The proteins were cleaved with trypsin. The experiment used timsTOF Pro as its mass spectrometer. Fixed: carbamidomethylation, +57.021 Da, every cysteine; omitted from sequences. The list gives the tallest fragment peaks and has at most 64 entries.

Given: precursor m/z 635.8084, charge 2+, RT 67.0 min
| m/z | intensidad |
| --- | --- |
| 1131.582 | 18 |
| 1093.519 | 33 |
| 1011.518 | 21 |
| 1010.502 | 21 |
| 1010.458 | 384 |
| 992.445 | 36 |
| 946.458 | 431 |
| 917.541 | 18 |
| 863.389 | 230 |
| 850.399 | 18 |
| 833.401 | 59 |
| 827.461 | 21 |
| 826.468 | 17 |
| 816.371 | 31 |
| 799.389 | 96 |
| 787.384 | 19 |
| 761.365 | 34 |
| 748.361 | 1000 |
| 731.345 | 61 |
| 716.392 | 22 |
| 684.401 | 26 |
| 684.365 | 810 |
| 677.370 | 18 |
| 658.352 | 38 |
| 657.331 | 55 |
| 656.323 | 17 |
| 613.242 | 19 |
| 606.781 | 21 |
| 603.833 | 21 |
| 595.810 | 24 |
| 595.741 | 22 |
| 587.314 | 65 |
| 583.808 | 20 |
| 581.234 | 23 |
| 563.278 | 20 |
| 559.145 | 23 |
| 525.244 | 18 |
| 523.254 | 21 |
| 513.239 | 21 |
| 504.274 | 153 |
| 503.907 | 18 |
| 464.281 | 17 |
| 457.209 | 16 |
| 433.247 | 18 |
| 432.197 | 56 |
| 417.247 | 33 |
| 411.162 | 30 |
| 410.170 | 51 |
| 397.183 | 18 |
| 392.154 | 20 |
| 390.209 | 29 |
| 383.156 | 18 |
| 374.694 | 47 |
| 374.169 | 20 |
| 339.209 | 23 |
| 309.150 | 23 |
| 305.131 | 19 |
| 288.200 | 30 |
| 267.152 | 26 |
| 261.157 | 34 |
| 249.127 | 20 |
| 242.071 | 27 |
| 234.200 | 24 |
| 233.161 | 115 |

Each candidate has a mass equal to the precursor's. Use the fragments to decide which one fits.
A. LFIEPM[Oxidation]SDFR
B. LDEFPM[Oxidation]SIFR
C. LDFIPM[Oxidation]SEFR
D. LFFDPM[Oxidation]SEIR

It's D: LFFDPM[Oxidation]SEIR. Match counts for b and y ions: 2 for A, 0 for B, 0 for C and 9 for D.

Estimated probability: 0.99
Peak assignments: 233.161 a2, 261.157 b2, 288.200 y2, 410.170 int FFD, 417.247 y3, 432.197 y7^2, 504.274 y4, 523.254 b4, 587.314 y5-CH4SO, 684.365 y6-CH4SO, 731.345 y6-NH3, 748.361 y6, 799.389 y7-CH4SO, 863.389 y7, 946.458 y8-CH4SO, 992.445 y8-H2O, 1010.458 y8, 1093.519 y9-CH4SO